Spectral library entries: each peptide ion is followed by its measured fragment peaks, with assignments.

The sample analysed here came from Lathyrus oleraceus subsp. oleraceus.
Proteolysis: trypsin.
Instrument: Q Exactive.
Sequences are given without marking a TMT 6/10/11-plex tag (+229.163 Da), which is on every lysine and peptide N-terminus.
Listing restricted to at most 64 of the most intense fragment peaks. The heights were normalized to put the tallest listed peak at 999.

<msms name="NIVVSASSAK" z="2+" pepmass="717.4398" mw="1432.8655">
<peak_mz>1433.87 1275.75 1090.66 977.58 896.20 878.51 795.49 779.45 742.47 724.46 692.42 655.43 627.44 621.38 573.23 556.37 555.38 534.35 528.37 522.31 457.30 456.31 447.31 429.30 423.65 376.28 351.31 344.21 342.79 316.22 299.19 265.48 259.27 257.26 255.25 255.15 253.25 230.17 230.16 216.28 188.16 186.15 175.16 173.15 140.55 110.07</peak_mz>
<rel_int>350 122 51 110 46 163 44 358 80 47 95 197 37 192 35 599 39 114 85 35 573 76 72 344 38 211 46 694 27 103 35 25 552 724 999 35 873 713 49 24 19 44 28 58 18 18</rel_int>
<ion>"parent" "" "y9" "y8" "" "y7" "b6-H2O" "y6" "b5" "b5-H2O" "y5" "b4" "a4" "y4" "" "b3" "" "y3" "a3" "" "b2" "" "y2" "a2" "" "y1" "" "b1" "" "a1" "" "" "" "" "" "" "" "tag ion" "" "" "" "" "" "" "" ""</ion>
</msms>
Estimated confidence: 0.99

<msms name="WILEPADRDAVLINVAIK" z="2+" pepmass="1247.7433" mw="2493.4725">
<peak_mz>2494.48 2339.38 2337.35 2265.30 2091.23 2006.12 1978.13 1935.09 1907.09 1836.03 1808.04 1724.03 1721.98 1608.90 1568.91 1495.81 1467.82 1440.91 1423.88 1325.71 1320.76 1308.69 1285.80 1283.79 1253.71 1239.74 1235.68 1228.69 1169.79 1136.65 1065.57 1054.58 999.68 886.59 773.51 771.46 743.47 708.33 659.46 642.42 614.42 609.26 560.40 555.25 538.23 529.33 501.34 489.36 423.20 416.25 388.25 376.28 349.30 311.24 259.27 257.26 255.25 253.25 248.18 230.17 188.16 186.15 173.15 155.13</peak_mz>
<rel_int>275 157 106 24 56 52 35 111 63 312 23 158 51 142 52 56 28 212 27 54 22 29 47 21 28 40 23 19 19 19 30 69 36 37 82 328 49 27 37 193 19 30 184 30 51 273 70 172 38 382 132 443 21 28 252 462 702 999 20 680 33 62 63 23</rel_int>
<ion>"parent" "" "" "" "" "b16" "a16" "b15" "a15" "b14" "a14" "y14" "b13" "b12" "" "b11" "a11" "y11" "y11-NH3" "b9" "" "b9-NH3" "" "" "" "" "" "" "y9" "" "" "b7" "y7" "y6" "y5" "b4" "a4" "" "y4" "b3" "a3" "" "y3" "int(PADRD)" "" "b2" "a2" "y2" "" "b1" "a1" "y1" "" "" "" "" "" "" "" "tag ion" "" "" "" ""</ion>
</msms>
Estimated confidence: 0.99

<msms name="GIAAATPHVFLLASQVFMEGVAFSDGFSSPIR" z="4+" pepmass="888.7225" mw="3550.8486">
<peak_mz>1806.05 1706.98 1688.97 1595.94 1578.93 1560.91 1491.89 1420.85 1391.84 1339.67 1307.77 1279.77 1194.68 1183.58 1166.69 1158.67 1112.54 1057.62 1047.61 1019.62 965.47 948.54 930.54 929.57 920.55 878.44 845.49 793.48 781.46 763.41 756.31 732.48 714.43 704.46 696.42 653.88 633.41 613.39 597.34 591.37 559.32 542.35 521.17 520.33 472.29 471.31 433.30 385.26 376.28 368.23 318.11 259.27 255.26 253.25 251.12 235.12 230.17 216.10 207.12 203.12 183.15 175.12 120.08 110.07</peak_mz>
<rel_int>111 175 179 72 124 214 298 534 75 62 999 92 786 195 90 22 155 23 601 71 113 659 34 23 94 46 31 40 32 294 27 28 225 173 41 23 34 70 25 53 54 35 48 53 89 34 67 69 35 94 44 43 47 52 44 53 52 36 47 30 36 85 259 25</rel_int>
<ion>"b16" "b15" "b15-H2O" "" "b14" "b14-H2O" "b13" "b12" "" "y13" "b11" "a11" "b10" "y11" "a10" "" "y10" "" "b9" "a9" "y9" "b8" "b8-H2O" "" "a8" "y8" "" "b7-H2O" "" "y7" "" "" "b6" "" "b6-H2O" "" "" "b5" "" "" "y5" "b4" "" "" "y4" "b3" "" "y3" "" "y3-NH3" "int(MEG)" "" "" "" "" "int(PH)" "tag ion" "int(SQ)" "int(PH-CO)" "" "" "y1" "imm F" "imm H"</ion>
</msms>
Estimated confidence: 0.99